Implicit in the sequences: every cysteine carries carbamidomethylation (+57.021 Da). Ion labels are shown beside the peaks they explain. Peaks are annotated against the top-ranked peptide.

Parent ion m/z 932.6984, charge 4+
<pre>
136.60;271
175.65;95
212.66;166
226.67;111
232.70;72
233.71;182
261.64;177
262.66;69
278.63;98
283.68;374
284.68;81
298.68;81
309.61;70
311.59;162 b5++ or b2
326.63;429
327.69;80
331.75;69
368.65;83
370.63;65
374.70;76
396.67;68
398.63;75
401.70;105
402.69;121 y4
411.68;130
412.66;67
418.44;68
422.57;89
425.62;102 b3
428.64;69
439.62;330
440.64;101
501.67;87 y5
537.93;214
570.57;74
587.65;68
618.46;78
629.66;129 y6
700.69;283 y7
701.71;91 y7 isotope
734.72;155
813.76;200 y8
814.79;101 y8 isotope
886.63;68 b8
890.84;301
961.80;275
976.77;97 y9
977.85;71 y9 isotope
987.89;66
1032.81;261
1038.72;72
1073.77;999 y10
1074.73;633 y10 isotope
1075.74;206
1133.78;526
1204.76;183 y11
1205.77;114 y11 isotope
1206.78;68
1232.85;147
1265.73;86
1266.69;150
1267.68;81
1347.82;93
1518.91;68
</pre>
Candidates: {"YFNPVGAHPSGDM(+15.99)GEDPQGIPNNLMPYIAQVAVGR": "likely", "YFNPVGAHPSGDMGEDPQGIPNNLM(+15.99)PYIAQVAVGR": "unlikely"}
The doubt is over which residue is modified.
From protein: UDP-glucose 4-epimerase (galE, P09147) | Position in protein: 177-211 | Protein's organism: Escherichia coli

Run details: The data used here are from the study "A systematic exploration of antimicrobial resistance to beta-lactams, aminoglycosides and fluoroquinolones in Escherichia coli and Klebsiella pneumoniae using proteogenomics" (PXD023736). The analysed material came from Escherichia coli. The proteins had been digested by trypsin. The mass spectrometer used was Orbitrap Fusion Lumos, with HCD as the fragmentation method. Fragment m/z values are accurate only to about 0.5.